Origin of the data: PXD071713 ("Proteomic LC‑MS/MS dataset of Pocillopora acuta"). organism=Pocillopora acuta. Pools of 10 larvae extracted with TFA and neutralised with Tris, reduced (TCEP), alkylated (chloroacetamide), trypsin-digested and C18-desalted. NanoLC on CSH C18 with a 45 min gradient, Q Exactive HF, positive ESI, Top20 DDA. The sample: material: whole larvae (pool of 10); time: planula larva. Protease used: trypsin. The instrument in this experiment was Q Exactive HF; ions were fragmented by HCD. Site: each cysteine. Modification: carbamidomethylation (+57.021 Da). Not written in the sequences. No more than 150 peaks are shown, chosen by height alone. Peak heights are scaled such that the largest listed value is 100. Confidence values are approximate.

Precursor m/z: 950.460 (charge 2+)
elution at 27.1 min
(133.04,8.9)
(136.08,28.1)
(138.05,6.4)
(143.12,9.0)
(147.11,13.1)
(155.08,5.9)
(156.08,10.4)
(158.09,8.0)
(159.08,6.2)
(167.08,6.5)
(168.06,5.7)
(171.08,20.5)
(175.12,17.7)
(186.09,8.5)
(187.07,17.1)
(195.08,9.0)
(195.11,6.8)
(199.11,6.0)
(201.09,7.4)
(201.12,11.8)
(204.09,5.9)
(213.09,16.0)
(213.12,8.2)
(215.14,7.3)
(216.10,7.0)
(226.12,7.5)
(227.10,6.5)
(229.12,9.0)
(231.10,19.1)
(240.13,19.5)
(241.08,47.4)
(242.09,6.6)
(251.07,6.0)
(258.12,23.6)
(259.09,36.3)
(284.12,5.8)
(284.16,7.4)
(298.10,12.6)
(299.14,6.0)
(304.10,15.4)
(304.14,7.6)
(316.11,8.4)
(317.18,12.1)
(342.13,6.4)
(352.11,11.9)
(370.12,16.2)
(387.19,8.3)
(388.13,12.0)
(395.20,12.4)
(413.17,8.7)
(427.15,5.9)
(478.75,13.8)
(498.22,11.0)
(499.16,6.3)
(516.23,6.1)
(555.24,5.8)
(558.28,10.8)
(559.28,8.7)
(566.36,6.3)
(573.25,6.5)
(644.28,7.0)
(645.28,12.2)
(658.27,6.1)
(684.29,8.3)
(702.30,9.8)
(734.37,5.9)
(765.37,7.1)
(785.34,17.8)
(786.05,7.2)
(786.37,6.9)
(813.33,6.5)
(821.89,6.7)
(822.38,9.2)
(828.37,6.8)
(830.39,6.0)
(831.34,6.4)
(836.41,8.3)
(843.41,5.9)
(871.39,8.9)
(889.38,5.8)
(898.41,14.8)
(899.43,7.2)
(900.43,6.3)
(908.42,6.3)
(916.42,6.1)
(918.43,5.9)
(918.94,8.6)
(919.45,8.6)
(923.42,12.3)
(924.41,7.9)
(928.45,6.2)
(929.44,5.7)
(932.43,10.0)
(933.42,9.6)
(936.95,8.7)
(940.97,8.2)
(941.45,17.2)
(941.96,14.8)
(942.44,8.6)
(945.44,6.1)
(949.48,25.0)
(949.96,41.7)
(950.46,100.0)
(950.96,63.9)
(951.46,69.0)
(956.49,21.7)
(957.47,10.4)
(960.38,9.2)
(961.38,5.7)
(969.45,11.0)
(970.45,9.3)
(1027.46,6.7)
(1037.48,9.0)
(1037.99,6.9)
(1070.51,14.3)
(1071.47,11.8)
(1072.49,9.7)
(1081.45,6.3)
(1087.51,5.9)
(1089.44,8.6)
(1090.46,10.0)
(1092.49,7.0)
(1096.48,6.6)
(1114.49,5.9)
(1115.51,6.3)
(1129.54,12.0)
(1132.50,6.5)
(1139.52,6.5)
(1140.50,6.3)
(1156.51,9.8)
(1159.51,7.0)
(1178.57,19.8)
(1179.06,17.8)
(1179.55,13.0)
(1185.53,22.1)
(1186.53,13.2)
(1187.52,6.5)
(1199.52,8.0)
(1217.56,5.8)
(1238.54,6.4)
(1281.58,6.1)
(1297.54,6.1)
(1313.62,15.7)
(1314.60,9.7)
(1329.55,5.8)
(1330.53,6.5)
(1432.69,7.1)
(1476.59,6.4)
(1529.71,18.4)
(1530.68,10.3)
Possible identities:
* AWISEKDTALSTSDYGR - 99%
PTMs: none
Formula: C82H126N22O30
Intensity explained: 16%
Bonds covered: 10 of 16
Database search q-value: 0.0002
Precursor neutral mass: 1898.905 Da
Residues whose order the peaks leave open: A1-W2, S4-E5, S11-D14, Y15-G16
Peak assignments:
y1	175.12
y3	395.20
y7	785.34
y8	898.41
y9	969.45
y10	1070.51
y11	1185.53
y12	1313.62
y14	1529.71
y14++	765.37
y15++	821.89
b2	258.12
b7	830.39
b10++	558.28
y1-NH3	158.09
precursor-H2O++	941.45
immonium Y	136.08
precursor-H2O++ iso1	941.96
y11 iso1	1186.53
y11 iso2	1187.52